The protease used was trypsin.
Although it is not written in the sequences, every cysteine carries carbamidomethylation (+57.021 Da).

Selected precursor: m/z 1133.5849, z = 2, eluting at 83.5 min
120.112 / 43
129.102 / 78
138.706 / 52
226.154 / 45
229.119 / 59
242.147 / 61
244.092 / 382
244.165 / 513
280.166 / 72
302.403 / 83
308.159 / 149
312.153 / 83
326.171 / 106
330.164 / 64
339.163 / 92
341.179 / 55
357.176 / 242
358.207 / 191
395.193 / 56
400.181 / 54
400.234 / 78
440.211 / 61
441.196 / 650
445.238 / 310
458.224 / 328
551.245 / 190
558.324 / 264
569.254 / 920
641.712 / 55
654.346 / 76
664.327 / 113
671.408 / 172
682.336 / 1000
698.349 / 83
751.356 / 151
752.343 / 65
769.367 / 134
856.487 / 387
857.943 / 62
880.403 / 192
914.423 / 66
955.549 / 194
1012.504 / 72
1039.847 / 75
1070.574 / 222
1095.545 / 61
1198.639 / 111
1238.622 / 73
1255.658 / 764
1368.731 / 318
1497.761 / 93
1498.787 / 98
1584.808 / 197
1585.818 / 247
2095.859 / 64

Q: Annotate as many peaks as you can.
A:
y1-18: 129.102
y2-18: 226.154
internal-LD: 229.119
internal-QL: 242.147
internal-DQ: 244.092
y2: 244.165
b3-18: 308.159
internal-TLD-18: 312.153
b3: 326.171
internal-TLD: 330.164
y3-17: 341.179
internal-LDQ: 357.176
y3: 358.207
internal-GQDV: 400.181
b4: 441.196
y4: 445.238
internal-TLDQ: 458.224
b5-18: 551.245
y5: 558.324
b5: 569.254
a6: 654.346
b6-18: 664.327
y6: 671.408
b6: 682.336
b7-18: 751.356
b7-17: 752.343
b7: 769.367
y8: 856.487
b8-18: 880.403
y9: 955.549
y10: 1070.574
y11: 1198.639
y12-17: 1238.622
y12: 1255.658
y13: 1368.731
y14: 1497.761
y14+i: 1498.787
y15: 1584.808
y15+i: 1585.818

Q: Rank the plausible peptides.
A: (-17.03)-QTLDQLSEIGQDVGQLLSNPK 99%

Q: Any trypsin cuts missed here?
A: No.

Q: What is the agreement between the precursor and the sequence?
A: We calculate m/z 1133.5817, so the error is +2.8 ppm.

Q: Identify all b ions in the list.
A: b3, b4, b5, b6 and b7.

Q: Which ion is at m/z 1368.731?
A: The peak at m/z 1368.731 is assigned to y13, which represents the last 13 residues (IGQDVGQLLSNPK), charge 1+.